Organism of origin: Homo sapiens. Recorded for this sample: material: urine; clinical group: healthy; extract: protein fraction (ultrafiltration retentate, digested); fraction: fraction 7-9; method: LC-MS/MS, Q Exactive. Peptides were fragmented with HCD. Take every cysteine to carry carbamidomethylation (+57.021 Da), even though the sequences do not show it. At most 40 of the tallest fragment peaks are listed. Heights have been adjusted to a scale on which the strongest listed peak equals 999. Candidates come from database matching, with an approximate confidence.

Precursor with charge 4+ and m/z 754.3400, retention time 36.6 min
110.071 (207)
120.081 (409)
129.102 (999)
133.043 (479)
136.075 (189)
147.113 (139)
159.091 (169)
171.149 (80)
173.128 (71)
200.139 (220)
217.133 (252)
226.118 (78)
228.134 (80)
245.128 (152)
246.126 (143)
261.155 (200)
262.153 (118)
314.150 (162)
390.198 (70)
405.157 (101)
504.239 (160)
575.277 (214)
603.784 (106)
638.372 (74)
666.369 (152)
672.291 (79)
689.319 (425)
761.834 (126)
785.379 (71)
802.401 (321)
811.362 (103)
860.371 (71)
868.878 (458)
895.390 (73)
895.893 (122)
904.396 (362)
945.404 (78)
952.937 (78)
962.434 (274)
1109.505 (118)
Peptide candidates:
1. AKWETYFDHENTVDAPFCLNANENK picked at isotope +1 (90%)
Modifications: only the fixed ones | Theoretical neutral mass: 3012.3348 Da | Intensity explained: 88% | Backbone bonds with an ion: 14 of 24 | Source protein: Serpin B12 (SERPINB12, Q96P63) | Order taken from the database: A1-K2, W3-T12
Marked peaks: y1-H2O = 129.10, C(cam) immonium = 133.04, b14 2+ = 868.88, y6 = 689.32, F immonium = 120.08, b15 2+ = 904.40, y7 = 802.40, y8 = 962.43, internal PF-CO = 217.13, b2 = 200.14, y5 = 575.28, H immonium = 110.07, y2 = 261.16, Y immonium = 136.08, W immonium = 159.09, y4 = 504.24, internal PF = 245.13, y1 = 147.11, b12 2+ = 761.83, b15-NH3 2+ = 895.89, y9 = 1109.51, y10 2+ = 603.78, b13 2+ = 811.36, internal PFC = 405.16, internal LN = 228.13, y6-NH3 = 672.29, y8-NH3 = 945.40, b15-H2O 2+ = 895.39, y7-NH3 = 785.38, b14-NH3 2+ = 860.37, y3 = 390.20